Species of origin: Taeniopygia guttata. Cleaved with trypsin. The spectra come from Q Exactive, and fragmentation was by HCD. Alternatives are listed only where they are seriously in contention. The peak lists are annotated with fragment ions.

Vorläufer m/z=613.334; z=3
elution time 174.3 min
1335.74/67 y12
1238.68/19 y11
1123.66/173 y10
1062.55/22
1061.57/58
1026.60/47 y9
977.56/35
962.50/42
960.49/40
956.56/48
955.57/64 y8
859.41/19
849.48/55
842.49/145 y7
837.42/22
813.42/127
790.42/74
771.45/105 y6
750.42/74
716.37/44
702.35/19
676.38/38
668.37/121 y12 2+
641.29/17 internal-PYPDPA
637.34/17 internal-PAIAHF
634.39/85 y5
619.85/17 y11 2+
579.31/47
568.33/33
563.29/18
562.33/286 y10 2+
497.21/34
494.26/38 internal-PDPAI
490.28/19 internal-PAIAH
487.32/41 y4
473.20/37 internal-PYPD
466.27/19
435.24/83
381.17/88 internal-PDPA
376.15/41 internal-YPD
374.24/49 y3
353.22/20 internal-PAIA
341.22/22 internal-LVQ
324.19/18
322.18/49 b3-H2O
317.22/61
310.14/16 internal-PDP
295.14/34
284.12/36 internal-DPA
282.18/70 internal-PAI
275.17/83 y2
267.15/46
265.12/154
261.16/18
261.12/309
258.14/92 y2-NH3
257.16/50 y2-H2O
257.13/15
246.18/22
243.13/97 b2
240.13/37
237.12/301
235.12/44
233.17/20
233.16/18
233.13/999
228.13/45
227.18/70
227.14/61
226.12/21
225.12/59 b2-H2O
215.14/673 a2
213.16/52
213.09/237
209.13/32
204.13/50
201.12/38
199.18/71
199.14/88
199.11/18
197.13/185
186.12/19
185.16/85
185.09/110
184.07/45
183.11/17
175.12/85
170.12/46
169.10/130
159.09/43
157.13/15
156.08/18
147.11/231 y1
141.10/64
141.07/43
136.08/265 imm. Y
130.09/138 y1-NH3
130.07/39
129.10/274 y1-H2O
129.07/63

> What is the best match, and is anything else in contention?
#1 ELPYPDPAIAHFLVQK (99%)

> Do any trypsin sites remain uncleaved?
No, none.

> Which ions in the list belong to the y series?
y1, y2, y3, y4, y5, y6, y7, y8, y9, y10, y11 and y12.